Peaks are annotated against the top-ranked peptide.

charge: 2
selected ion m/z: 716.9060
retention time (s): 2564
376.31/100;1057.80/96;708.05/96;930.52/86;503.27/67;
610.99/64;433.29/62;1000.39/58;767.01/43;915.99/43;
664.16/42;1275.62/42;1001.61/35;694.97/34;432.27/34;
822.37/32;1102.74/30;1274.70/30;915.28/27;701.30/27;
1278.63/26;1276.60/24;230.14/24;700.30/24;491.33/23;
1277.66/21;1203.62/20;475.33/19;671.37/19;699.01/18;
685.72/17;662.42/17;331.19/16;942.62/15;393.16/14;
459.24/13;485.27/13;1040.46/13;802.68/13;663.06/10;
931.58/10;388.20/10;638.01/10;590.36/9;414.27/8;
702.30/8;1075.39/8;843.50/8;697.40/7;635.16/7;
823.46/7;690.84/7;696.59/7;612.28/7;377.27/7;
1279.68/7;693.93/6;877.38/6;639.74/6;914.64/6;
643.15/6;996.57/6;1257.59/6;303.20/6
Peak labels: y1 at 376.31; y2 at 491.33; y3 at 590.36; y6 at 930.52; y7 at 1001.61; y8 at 1102.74; b1 at 331.19; b2 at 432.27; b3 at 503.27; b6 at 843.50; b7 at 942.62; b2-18 at 414.27; b3-18 at 485.27; b5-18 at 697.40; b8-17 at 1040.46; a1 at 303.20; a3 at 475.33; a7 at 914.64; precursor-18^2 at 708.05; y1 iso1 at 377.27; y6 iso1 at 931.58
Peptide call: (+229.16)-TTAPDQVDK(+229.16) (confidence 99%)
PTMs: a TMT 6/10/11-plex tag on the N-terminus and a TMT 6/10/11-plex tag on K9; Elemental formula: C56[13C]8H107N13[15N]2O21; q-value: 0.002; Neutral mass: 1431.797 Da; Stretches of unproven order: P4-Q6

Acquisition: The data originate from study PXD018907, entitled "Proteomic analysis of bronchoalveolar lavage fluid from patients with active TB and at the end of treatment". Sample: Homo sapiens. Experimental condition: material: bronchoalveolar lavage fluid supernatant; mixed groups: active TB pretreatment and end of treatment in one TMT set; extract: albumin and IgG depleted, C18 StageTip fractionated peptides; fraction: fraction 3. The protease used was trypsin. Instrument = Orbitrap Fusion Lumos; fragmentation = CID. Fragment masses are of low resolution, good to about 0.5 m/z.